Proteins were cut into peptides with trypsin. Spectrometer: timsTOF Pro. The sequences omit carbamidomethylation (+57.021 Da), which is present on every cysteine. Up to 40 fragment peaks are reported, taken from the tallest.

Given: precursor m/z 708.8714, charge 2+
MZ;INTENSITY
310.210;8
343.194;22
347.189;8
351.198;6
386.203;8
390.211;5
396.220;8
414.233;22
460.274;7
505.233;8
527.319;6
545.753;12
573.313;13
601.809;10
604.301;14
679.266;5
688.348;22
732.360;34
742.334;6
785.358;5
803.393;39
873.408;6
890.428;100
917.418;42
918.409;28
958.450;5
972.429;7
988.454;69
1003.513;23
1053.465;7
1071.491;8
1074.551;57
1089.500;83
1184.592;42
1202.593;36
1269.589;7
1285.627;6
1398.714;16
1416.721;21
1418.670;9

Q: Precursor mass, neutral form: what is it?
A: 1415.728 Da. Working: subtract the proton mass 1.00728 from the m/z, then multiply by 2.

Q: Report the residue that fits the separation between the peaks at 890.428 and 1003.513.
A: Observed difference: 113.085. Matching residue: leucine or isoleucine (L/I). Residue mass: 113.084.

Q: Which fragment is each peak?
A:
390.21 → y3
505.23 → y4
604.30 → y5
732.36 → y6
803.39 → y7
890.43 → y8
1003.51 → y9
1074.55 → y10
1202.59 → y11
601.81 → y11^2+
343.19 → b3
414.23 → b4
527.32 → b5
873.41 → y8-17
1184.59 → y11-18
396.22 → b4-18
386.20 → SAQV internal

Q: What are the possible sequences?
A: TLQAISAQVDQSR
Confidence: secure, 99%
Competing matches: none close

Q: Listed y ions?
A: y3, y4, y5, y6, y7, y8, y9, y10 and y11.

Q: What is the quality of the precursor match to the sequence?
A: The computed m/z is 708.8757; the error is therefore -6.1 ppm.